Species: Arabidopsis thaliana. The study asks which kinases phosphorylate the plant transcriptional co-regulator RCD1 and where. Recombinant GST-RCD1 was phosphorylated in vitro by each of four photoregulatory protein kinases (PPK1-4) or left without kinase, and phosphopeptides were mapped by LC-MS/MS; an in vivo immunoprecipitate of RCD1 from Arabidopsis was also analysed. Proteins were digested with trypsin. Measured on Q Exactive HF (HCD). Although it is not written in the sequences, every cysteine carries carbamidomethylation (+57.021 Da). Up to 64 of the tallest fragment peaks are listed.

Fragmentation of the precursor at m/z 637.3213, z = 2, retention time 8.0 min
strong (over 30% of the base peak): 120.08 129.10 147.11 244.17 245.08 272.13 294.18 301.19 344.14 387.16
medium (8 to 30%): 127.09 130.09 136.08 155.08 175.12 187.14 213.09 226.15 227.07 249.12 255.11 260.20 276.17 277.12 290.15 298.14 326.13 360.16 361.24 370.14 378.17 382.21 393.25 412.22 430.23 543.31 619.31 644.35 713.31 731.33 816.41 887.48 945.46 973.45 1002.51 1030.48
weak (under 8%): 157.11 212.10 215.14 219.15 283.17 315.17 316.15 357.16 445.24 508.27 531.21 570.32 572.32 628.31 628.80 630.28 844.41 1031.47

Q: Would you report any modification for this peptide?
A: Yes, the peptide is modified: deamidation on N3.

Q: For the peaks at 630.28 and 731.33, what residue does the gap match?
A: The difference is 101.05, which corresponds to threonine (T), residue mass 101.05.

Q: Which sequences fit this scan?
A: RDN(+0.98)SGVTLEGPK
Posterior probability: 99%

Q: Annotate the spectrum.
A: 147.11 y1, 244.17 y2, 301.19 y3, 430.23 y4, 543.31 y5, 644.35 y6, 887.48 y9, 1002.51 y10, 272.13 b2, 387.16 b3, 531.21 b5, 630.28 b6, 731.33 b7, 844.41 b8, 973.45 b9, 1030.48 b10, 129.10 y1-H2O, 130.09 y1-NH3, 226.15 y2-H2O, 283.17 y3-H2O, 412.22 y4-H2O, 255.11 b2-NH3, 370.14 b3-NH3, 713.31 b7-H2O, 357.16 b7-H2O^2+, 945.46 a9, 628.31 parent-H2O^2+, 628.80 parent-NH3^2+, 127.09 int. GP-CO, 155.08 int. GP, 187.14 int. TL-CO, 215.14 int. TL

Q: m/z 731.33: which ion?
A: At m/z 731.33 the ion is b7, which denotes the first 7 residues (RDNSGVT), charge 1+.

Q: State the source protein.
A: Inactive poly [ADP-ribose] polymerase RCD1 (RCD1, Q8RY59), residues 464 to 475 (shared; other genes: 4).

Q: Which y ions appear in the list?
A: y1, y2, y3, y4, y5, y6, y9 and y10.

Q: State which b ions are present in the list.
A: b2, b3, b5, b6, b7, b8, b9 and b10.